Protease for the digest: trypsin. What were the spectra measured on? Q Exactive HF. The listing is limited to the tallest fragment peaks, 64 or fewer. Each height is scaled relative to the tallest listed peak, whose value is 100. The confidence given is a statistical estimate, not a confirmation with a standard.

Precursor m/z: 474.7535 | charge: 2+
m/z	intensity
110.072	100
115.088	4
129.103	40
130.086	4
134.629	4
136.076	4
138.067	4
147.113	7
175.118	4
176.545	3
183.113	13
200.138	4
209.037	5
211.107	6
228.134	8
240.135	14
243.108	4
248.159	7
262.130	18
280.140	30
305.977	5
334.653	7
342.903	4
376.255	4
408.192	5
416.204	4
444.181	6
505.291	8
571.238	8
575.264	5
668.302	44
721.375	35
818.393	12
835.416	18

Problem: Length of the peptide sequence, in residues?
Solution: 8 residues.

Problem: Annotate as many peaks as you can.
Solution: 147.113 -> y1 +K, 248.159 -> y2 +T, 376.255 -> y3 +K, 721.375 -> y6 +SEE, 835.416 -> y7 +N, 228.134 -> b2 +LN, 129.103 -> y1-H2O, 130.086 -> y1-NH3, 818.393 -> y7-NH3, 211.107 -> b2-NH3, 200.138 -> a2

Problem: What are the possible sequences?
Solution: LNSEEKTK
Estimated probability: 99%

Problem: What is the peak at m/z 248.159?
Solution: The peak at m/z 248.159 is assigned to y2, which represents the last 2 residues (TK), charge 1+.

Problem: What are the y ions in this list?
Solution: y1, y2, y3, y6 and y7.